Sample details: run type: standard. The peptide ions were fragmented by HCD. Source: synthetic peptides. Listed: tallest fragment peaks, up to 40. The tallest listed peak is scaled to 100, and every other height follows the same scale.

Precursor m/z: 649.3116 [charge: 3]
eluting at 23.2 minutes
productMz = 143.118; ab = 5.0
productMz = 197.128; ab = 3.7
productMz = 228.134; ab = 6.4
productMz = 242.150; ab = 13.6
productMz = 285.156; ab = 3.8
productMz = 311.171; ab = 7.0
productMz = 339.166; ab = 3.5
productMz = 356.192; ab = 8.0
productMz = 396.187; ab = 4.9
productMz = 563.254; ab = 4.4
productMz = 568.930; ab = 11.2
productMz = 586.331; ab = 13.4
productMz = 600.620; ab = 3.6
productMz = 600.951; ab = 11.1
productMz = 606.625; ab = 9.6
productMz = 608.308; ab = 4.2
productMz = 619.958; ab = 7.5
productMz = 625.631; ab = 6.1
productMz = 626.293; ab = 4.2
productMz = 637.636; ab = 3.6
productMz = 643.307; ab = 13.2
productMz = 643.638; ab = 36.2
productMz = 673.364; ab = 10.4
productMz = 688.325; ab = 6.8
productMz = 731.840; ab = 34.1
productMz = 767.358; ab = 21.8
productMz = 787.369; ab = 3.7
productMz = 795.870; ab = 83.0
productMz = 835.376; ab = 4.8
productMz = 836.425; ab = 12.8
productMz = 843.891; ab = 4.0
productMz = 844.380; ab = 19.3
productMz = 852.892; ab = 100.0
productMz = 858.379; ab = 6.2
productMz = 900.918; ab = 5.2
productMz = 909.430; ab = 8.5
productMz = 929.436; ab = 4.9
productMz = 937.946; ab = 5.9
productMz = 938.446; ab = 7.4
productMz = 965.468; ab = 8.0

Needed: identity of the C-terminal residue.
Lysine (K).

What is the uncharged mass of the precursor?
The value is 1944.913 Da, the product of (m/z − 1.00728) and 3.

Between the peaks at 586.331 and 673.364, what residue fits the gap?
The observed gap, 87.033, agrees with the residue mass of serine (S), 87.032.

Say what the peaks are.
y5+ at 586.331 | y6+ at 673.364 | y7+ at 836.425 | y8+ at 965.468 | y10++ at 608.308 | y11++ at 688.325 | y12++ at 731.840 | y13++ at 767.358 | y14++ at 795.870 | y15++ at 852.892 | y15+++ at 568.930 | y16++ at 909.430 | y16+++ at 606.625 | y17++ at 937.946 | y17+++ at 625.631 | b3+ at 242.150 | b4+ at 356.192 | y5-NH3++ at 285.156 | y15-H2O++ at 843.891 | y15-NH3++ at 844.380 | y16-NH3++ at 900.918 | y17-NH3++ at 929.436 | b4-NH3+ at 339.166 | b5-NH3+ at 396.187 | p-H2O+++ at 643.307 | p-NH3+++ at 643.638 | int LN at 228.134 | y17++ isotope at 938.446

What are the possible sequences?
1. AGLNGASC[Carbamidomethyl]HLEYSPERGK (prob. 99%)